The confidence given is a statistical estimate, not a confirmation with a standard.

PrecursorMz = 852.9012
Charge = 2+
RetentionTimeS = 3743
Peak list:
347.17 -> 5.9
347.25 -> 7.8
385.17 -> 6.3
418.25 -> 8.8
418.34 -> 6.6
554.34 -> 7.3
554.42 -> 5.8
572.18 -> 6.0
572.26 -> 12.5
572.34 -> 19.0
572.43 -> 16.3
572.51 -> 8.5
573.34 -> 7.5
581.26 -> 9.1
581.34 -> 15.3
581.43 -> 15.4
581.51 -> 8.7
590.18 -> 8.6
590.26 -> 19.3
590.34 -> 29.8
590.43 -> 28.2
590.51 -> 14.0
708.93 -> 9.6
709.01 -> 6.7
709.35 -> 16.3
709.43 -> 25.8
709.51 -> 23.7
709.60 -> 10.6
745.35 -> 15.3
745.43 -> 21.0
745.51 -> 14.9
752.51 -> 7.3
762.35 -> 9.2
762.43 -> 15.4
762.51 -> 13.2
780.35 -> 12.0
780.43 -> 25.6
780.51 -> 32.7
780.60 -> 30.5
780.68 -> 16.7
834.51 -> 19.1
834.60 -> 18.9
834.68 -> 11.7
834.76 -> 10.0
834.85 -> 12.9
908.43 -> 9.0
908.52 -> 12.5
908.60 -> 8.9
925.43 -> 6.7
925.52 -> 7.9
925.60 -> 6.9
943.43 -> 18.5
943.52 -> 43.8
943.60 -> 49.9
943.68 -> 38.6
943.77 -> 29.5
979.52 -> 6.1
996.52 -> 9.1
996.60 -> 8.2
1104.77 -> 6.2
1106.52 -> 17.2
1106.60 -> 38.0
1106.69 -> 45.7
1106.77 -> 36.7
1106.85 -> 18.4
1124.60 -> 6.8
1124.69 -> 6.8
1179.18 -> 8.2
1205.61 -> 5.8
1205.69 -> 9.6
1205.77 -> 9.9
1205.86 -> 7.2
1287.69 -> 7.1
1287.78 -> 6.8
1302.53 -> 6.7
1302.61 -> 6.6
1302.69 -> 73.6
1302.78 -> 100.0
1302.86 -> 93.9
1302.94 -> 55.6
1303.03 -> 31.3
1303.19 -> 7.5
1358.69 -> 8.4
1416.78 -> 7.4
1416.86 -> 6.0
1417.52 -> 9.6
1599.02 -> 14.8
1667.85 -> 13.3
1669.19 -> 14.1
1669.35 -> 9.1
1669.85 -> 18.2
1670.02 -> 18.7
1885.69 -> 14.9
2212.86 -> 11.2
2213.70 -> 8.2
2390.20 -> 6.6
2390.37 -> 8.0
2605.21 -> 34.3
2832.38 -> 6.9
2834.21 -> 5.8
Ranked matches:
#1 NSSNPVYYAQYATAR - 0.90
Calculated monoisotopic mass: 1703.7903 Da | Mass error: -1.5 ppm | Intensity explained: 24% | Bonds covered: 11 of 14 | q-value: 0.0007 | Source protein: Arginine--tRNA ligase (argS, Q6MT14) | Precursor neutral mass: 1703.788 Da | Stretches of unproven order: N1-S2, T13-R15
Matched peaks: y3 at 347.25, b4-H2O at 385.17, y4 at 418.25, y5 at 581.51, y12++ at 708.93, y6 at 709.43, b7-NH3 at 745.43, y13++ at 752.51, b7 at 762.43, y7 at 780.51, b8-NH3 at 908.52, b8 at 925.43, y8 at 943.60, b9-NH3 at 979.52, b9 at 996.52, y9 at 1106.69, b10 at 1124.69, y10 at 1205.77, b11 at 1287.69, y11 at 1302.78, b12 at 1358.69, y12 at 1416.78

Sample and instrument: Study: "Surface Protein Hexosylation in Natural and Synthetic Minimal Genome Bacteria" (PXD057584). Species listed for the study: Mycoplasmoides genitalium G37 and Mycoplasma mycoides subsp. capri str. GM12. Sample conditions: strain: JCVI-Syn3A; material: membrane-enriched cell fraction; genotype: synthetic minimal genome; medium: SP4 medium with 3 mg/mL maltose; time: stationary phase; extract: trypsin/Lys-C digest, C18 cleanup. The proteins had been digested by trypsin. Acquisition was done on LTQ Orbitrap Velos Pro. Fragment masses are of low resolution, good to about 0.5 m/z.